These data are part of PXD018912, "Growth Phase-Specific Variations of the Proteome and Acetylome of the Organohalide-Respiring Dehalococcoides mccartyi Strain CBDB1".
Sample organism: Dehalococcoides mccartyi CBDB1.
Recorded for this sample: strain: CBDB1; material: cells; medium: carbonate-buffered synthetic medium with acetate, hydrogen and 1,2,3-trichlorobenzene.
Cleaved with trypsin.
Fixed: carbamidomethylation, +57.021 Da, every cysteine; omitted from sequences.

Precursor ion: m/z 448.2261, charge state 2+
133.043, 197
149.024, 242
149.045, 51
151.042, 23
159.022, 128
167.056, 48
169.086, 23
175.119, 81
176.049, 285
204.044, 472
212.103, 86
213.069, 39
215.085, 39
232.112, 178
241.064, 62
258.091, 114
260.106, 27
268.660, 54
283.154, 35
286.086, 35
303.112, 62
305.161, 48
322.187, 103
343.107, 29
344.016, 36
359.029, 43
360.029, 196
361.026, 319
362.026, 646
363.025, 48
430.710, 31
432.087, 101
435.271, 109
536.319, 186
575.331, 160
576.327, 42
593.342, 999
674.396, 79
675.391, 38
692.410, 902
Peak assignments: 133.043 = imm C(cam) | 175.119 = y1 | 176.049 = a1 | 204.044 = b1 | 268.660 = y4^2 | 303.112 = b2 | 305.161 = y2-NH3 | 322.187 = y2 | 435.271 = y3 | 536.319 = y4 | 575.331 = y5-H2O | 593.342 = y5 | 674.396 = y6-H2O | 692.410 = y6
Putative peptide: (+43.01)-CVGTLFR
Certainty: fairly high
Runners-up: none
Precursor error: -0.6 ppm
Share of listed intensity explained: 58%
Cleavages seen: 6 of 6
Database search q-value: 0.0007
Source protein: Ni/Fe hydrogenase large subunit (hupL, A0A916KLL3)
Protein positions: 32-38
Species: Dehalococcoides mccartyi
Precursor neutral mass: 894.438 Da
Order not fixed by the main ion series: none